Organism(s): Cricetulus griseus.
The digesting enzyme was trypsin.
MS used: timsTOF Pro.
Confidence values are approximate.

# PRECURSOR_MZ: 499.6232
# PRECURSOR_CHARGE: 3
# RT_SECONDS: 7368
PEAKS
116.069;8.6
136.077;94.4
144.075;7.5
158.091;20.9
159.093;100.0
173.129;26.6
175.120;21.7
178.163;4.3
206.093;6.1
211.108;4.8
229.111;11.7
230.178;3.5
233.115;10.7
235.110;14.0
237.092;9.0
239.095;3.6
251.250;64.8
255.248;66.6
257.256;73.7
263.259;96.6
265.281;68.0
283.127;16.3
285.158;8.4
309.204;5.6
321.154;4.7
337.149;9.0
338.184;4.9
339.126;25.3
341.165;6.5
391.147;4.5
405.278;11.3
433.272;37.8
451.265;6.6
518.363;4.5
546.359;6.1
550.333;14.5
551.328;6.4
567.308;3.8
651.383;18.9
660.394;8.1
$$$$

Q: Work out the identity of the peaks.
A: 136.077 = immonium Y, 158.091 = y1-NH3, 159.093 = immonium W, 175.120 = y1, 321.154 = y2-NH3, 338.184 = y2, 405.278 = a1, 433.272 = b1, 451.265 = y3, 518.363 = a2, 546.359 = b2, 550.333 = y4, 651.383 = y5, 660.394 = b3

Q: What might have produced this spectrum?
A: [+304.2071]-QINWTVLYR
Posterior probability: 0.99

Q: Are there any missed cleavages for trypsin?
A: No site was missed.

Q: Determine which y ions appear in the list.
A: y1, y2, y3, y4 and y5.

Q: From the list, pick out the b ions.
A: b1, b2 and b3.

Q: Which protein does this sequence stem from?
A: Large ribosomal subunit protein eL24 (Rpl24, A0A8C2M7D0), residues 48 to 56; number of other genes with the same peptide: 4.